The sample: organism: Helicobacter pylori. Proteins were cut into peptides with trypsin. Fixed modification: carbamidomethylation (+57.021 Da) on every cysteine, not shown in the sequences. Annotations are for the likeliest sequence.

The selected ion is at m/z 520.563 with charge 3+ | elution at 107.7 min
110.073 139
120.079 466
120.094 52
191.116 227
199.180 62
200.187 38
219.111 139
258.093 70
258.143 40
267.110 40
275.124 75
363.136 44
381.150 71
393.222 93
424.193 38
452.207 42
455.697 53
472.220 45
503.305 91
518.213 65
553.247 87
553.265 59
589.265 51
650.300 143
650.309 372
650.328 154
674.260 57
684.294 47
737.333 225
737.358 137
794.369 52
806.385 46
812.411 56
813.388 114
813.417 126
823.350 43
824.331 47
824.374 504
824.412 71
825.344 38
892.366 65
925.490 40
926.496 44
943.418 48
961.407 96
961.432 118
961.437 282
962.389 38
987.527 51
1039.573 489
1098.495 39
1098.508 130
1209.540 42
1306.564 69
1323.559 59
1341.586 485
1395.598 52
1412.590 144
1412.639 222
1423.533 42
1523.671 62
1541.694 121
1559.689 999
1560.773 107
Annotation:
- 393.222: y3 +AFR
- 553.247: y4 +C
- 650.309: y5 +P
- 737.333: y6 +S
- 824.374: y7 +S
- 961.432: y8 +H
- 1098.495: y9 +H
- 1341.586: y11 +NE
- 1412.590: y12 +A
- 219.111: b2 +FA
- 823.350: b7
- 455.697: b8 2+ +S
- 943.418: y8-H2O
- 472.220: y8-H2O 2+
- 1209.540: y10-H2O
- 1323.559: y11-H2O
- 1395.598: y12-NH3
- 892.366: b8-H2O
- 684.294: b12-H2O 2+
- 191.116: a2
- 1559.689: parent
- 258.093: PC internal
- 267.110: EH internal
- 275.124: HH internal
- 381.150: NEH internal
- 518.213: NEHH internal
- 110.073: immonium H
- 120.079: immonium F
Interpretation: FANEHHSSPCAFR
Assignment confidence: confident
Mods: only the fixed ones; Theoretical neutral mass: 1558.6735 Da; Matched intensity: 59%; Protein's organism: Helicobacter pylori; Order not shown by the fragments: N3-E4, A11-R13